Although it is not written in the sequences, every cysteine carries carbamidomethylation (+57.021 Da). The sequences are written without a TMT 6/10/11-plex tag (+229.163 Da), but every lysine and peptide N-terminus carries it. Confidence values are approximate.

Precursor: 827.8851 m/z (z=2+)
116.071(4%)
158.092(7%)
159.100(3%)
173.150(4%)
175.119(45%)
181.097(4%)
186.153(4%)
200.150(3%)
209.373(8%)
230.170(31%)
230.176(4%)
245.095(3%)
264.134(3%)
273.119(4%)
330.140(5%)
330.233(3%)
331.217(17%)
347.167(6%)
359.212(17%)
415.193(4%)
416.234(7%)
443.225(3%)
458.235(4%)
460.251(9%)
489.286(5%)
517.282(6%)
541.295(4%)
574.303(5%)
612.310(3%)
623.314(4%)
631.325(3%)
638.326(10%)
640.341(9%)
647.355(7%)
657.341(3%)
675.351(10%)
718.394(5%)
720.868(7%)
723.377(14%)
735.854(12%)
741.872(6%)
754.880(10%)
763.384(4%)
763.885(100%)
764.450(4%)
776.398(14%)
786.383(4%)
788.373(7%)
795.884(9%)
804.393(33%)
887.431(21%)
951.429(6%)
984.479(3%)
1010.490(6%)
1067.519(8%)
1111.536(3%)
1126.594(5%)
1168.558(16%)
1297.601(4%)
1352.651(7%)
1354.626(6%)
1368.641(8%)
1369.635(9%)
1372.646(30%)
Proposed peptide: EGTGTEM[+15.9949]PM[+15.9949]IGDR
Probability correct: 99%
Elemental formula: C63[13C]4H112N17[15N]O26S2
Share of listed intensity explained: 45%
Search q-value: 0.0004
Stretches of unproven order: P8-M9, G11-D12
Marked peaks: 158.09 = y(1)-NH3, 175.12 = y(1), 230.17 = intact tag, 273.12 = y(2)-NH3, 330.14 = y(3)-NH3, 331.22 = a(1), 347.17 = y(3), 359.21 = b(1), 416.23 = b(2), 443.23 = y(4)-NH3, 460.25 = y(4), 489.29 = a(3), 517.28 = b(3), 574.30 = b(4), 640.34 = y(6)-CH4SO, 647.36 = a(5), 657.34 = b(5)-H2O, 675.35 = b(5), 776.40 = a(6), 786.38 = b(6)-H2O, 795.88 = precursor-CH4SO++, 804.39 = b(6), 887.43 = b(7)-CH4SO, 951.43 = b(7), 984.48 = b(8)-CH4SO

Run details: This sample is of Homo sapiens origin. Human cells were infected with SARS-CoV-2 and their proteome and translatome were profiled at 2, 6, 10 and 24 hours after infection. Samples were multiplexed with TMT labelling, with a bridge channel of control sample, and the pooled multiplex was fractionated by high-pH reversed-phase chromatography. Experimental condition: run type: fraction series; material: cells; fraction: 2. Proteolytic enzyme: trypsin. Spectra were acquired by HCD fragmentation; the instrument was Q Exactive HF.